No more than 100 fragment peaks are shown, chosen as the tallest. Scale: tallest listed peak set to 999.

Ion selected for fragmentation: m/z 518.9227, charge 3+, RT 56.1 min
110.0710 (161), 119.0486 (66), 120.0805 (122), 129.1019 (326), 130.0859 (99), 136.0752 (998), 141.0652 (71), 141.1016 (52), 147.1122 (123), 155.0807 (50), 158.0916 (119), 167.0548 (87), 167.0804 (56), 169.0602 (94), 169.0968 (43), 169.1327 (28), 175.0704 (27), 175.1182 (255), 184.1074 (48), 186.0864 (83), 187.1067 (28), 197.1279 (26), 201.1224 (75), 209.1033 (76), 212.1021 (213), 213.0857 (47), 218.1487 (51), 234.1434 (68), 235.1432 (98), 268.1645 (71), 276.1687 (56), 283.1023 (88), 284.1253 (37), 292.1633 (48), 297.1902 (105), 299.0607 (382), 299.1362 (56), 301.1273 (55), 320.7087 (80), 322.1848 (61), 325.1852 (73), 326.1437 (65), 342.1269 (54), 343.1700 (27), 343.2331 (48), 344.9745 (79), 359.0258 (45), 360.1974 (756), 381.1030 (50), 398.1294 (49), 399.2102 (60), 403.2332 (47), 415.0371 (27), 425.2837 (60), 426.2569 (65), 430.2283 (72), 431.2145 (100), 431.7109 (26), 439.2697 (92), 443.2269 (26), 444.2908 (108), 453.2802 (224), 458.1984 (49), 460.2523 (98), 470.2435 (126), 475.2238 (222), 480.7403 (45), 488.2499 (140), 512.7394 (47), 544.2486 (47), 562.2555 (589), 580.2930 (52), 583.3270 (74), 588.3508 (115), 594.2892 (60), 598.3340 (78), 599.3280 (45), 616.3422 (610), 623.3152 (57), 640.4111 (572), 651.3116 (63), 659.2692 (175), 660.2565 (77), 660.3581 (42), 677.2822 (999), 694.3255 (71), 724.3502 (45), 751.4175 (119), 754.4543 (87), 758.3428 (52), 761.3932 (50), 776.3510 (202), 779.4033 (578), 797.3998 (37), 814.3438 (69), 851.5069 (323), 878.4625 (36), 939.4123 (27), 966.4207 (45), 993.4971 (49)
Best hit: KGPGLYYVDSDGQR
Probability correct: 0.99
Formula: C68H103N19O23 | Calculated mass: 1553.7474 Da | Error: -0.7 ppm | Share of listed intensity explained: 55% | Bond coverage: 8 of 13 | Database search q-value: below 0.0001 | Protein's organism: Mytilus edulis | Neutral mass: 1553.746 Da | Order not shown by the fragments: K1-L5, G12-Q13
Annotation: 136.0752 Y immonium, 155.0807 internal GP, 158.0916 y1-NH3, 169.0968 b2-NH3, 175.1182 y1, 186.0864 internal GQ, 212.1021 internal GPG, 268.1645 internal PGL, 322.1848 b4-H2O, 325.1852 internal GPGL, 343.1700 y3-NH3, 360.1974 y3, 425.2837 a5, 453.2802 b5, 458.1984 y4-NH3, 475.2238 y4, 488.2499 b9-H2O²⁺, 544.2486 y5-H2O, 562.2555 y5, 588.3508 a6, 594.2892 internal PGLYY, 598.3340 b6-H2O, 616.3422 b6, 659.2692 y6-H2O, 660.2565 y6-NH3, 677.2822 y6, 758.3428 y7-H2O, 761.3932 b7-H2O, 776.3510 y7, 779.4033 b7, 939.4123 y8, 993.4971 b9

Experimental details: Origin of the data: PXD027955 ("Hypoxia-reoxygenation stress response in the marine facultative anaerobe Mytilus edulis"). Species: Mytilus edulis. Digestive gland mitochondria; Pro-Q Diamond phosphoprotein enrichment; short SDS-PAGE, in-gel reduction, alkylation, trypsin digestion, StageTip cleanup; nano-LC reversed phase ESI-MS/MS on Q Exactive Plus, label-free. Recorded for this sample: material: digestive gland mitochondria; extract: phosphoprotein enrichment; treatment: hypoxia-reoxygenation (10 min anoxia, 15 min reoxygenation). The proteins had been digested by trypsin.